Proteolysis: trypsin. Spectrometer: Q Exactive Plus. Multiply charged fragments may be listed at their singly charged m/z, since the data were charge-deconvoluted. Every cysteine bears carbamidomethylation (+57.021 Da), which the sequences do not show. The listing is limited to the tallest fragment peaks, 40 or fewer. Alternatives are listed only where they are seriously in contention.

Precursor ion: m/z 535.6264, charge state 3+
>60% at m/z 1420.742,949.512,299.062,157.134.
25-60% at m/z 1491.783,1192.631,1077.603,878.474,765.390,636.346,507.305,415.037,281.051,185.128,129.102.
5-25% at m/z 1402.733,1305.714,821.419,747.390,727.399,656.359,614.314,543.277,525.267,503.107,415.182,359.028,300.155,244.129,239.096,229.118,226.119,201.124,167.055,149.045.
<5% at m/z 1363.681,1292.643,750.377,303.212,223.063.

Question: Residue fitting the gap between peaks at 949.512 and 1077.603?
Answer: The step is 128.091; lysine (K) has residue mass 128.095 and matches it.

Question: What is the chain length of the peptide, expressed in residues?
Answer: It has 14 residues.

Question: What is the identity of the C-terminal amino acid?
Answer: That is lysine (K).

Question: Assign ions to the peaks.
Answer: 303.212 [y2 +RK], 507.305 [y4 +GF], 636.346 [y5 +E], 765.390 [y6 +E], 878.474 [y7 +L], 949.512 [y8 +A], 1077.603 [y9 +K], 1192.631 [y10 +D], 1305.714 [y11 +L], 1420.742 [y12 +D], 1491.783 [y13 +A], 185.128 [b2 +LA], 300.155 [b3 +D], 656.359 [b6 +LDK], 727.399 [b7 +A], 129.102 [y1-H2O], 1402.733 [y12-H2O], 157.134 [a2], 201.124 [int. DL-CO], 229.118 [int. DL], 244.129 [int. DK], 415.182 [int. ADLD]

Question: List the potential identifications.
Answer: LADLDKALEEGFRK, 0.99

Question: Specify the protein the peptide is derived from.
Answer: A-type ATP synthase subunit A (atpA, A0A060HN08), residues 572 to 585.

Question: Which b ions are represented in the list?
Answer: b2, b3, b6 and b7.

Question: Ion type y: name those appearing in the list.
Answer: y2, y4, y5, y6, y7, y8, y9, y10, y11, y12 and y13.